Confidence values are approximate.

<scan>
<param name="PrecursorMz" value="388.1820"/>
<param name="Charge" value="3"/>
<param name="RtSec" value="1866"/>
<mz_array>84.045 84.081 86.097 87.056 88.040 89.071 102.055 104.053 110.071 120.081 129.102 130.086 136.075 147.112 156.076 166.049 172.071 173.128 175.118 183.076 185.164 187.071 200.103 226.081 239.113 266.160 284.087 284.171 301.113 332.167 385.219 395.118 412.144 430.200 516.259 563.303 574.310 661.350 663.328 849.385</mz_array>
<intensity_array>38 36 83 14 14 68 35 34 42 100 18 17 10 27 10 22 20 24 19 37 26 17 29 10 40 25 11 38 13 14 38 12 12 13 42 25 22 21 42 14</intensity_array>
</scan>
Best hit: AQNGEFMTHK [99%]
PTMs: none
Precursor mass error: +0.4 ppm
Intensity explained: 65%
Cleavages seen: 7 of 9
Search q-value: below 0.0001
Annotation: 84.045 -> imm. E-H2O | 84.081 -> imm. K-NH3 | 87.056 -> imm. N | 102.055 -> imm. E | 104.053 -> imm. M | 110.071 -> imm. H | 120.081 -> imm. F | 129.102 -> y1-H2O | 130.086 -> y1-NH3 | 147.112 -> y1 | 172.071 -> int(NG) | 183.076 -> b2-NH3 | 187.071 -> int(GE) | 200.103 -> b2 | 239.113 -> int(TH) | 266.160 -> y2-H2O | 284.171 -> y2 | 301.113 -> int(NGE) | 332.167 -> y5++ | 385.219 -> y3 | 516.259 -> y4 | 663.328 -> y5 | 849.385 -> y7

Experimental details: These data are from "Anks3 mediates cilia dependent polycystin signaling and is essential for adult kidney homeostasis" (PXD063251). Sample source (organism): Mus musculus. Sample conditions: strain: Pkd1 flox/flox; Pax8rtTA; TetOCre; material: primary kidney cell culture; extract: anti-Anks3 immunoprecipitate, 75 kDa gel band. Peptides were generated by digestion with trypsin. The spectra were recorded on Q Exactive Plus.